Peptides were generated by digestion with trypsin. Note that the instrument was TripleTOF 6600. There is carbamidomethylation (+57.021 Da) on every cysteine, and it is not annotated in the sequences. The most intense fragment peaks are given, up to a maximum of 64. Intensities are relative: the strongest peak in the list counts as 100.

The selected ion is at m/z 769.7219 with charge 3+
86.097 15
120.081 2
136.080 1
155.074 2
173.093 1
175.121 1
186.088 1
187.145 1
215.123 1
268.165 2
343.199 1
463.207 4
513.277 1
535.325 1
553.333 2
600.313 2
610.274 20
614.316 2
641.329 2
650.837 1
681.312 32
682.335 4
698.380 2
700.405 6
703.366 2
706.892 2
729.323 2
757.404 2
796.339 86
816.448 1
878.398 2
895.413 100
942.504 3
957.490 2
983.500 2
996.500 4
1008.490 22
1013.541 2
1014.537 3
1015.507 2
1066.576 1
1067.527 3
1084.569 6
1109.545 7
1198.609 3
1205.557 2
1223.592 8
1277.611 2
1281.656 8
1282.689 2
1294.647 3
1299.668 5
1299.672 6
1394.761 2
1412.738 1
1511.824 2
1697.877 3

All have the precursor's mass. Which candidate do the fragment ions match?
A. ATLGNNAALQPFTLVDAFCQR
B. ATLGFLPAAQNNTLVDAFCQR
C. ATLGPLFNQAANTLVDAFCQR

Selected: C, ATLGPLFNQAANTLVDAFCQR. The matched b and y ions number 15 for A, 18 for B and 21 for C.

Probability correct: 99%
What each peak is: 895.413 y_7 | 796.339 y_6 | 681.312 y_5 | 1008.490 y_8 | 610.274 y_4 | 86.097 imm L/I | 1281.656 b_13-H2O | 1223.592 y_10 | 1109.545 y_9 | 700.405 b_7 | 1084.569 b_11 | 1299.668 b_13 | 463.207 y_3 | 996.500 b_10-NH3 | 942.504 b_9 | 1198.609 b_12 | 1697.877 b_17 | 553.333 b_6 | 1277.611 y_11-NH3 | 268.165 b_3-H2O | 1394.761 b_14-H2O | 120.081 imm F | 1013.541 b_10 | 600.313 PLFNQ internal | 1511.824 b_15 | 1205.557 y_10-H2O | 878.398 y_7-NH3 | 173.093 b_2 | 1412.738 b_14 | 535.325 b_6-H2O | 1066.576 b_11-H2O | 343.199 b_4 | 186.088 AN internal | 175.121 y_1